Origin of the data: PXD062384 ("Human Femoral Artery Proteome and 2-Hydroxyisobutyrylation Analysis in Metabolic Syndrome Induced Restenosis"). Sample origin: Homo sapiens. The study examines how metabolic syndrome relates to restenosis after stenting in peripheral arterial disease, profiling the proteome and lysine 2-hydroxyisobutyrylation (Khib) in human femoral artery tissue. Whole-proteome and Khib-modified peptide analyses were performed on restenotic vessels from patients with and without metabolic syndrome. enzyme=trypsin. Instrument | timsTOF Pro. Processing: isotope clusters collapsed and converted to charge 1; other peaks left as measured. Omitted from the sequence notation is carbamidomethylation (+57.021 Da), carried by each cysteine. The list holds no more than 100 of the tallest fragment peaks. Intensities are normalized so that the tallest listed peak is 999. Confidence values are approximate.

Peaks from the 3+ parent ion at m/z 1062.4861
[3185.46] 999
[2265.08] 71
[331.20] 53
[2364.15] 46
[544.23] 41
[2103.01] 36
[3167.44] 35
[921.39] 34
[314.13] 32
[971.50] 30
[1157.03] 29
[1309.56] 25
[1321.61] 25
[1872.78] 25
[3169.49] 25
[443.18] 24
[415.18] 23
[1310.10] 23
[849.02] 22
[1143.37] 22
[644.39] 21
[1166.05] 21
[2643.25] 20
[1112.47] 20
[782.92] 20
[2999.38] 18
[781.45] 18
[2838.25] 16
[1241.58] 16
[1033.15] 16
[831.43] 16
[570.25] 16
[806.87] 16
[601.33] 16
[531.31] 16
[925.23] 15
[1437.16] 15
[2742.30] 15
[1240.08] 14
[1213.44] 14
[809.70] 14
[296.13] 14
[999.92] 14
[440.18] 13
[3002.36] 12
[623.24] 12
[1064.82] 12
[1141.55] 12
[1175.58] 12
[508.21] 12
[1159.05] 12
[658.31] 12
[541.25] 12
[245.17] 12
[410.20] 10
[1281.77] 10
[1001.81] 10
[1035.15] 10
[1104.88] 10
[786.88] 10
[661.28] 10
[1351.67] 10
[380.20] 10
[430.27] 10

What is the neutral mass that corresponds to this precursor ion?
3184.436 Da. Working: subtract the proton mass 1.00728 from the m/z, then multiply by 3.

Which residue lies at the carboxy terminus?
It is lysine (K).

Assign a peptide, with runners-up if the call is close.
SPQ[+0.9840]ETYDVYCYVDHLDGDVFHLTVPSK
Probability correct: 0.95

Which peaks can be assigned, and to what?
331.20 y3 +PSK | 430.27 y4 +V | 531.31 y5 +T | 644.39 y6 +L | 781.45 y7 +H | 782.92 y14 2+ | 971.50 y17 2+ +YVD | 2265.08 y19 +YC | 2364.15 y20 +V | 1240.08 y21 2+ +D | 1321.61 y22 2+ +Y | 314.13 b3 +SPQ[+0.9840] | 443.18 b4 +E | 544.23 b5 +T | 921.39 b8 +YDV | 831.43 y15-H2O 2+ | 296.13 b3-H2O | 2838.25 b24-NH3 | 415.18 a4 | 3185.46 p

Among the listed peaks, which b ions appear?
b3, b4, b5 and b8.

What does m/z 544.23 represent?
m/z 544.23 is b5: the first 5 residues (SPQET), charge 1+.

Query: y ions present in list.
y3, y4, y5, y6, y7, y14, y17, y19, y20, y21 and y22.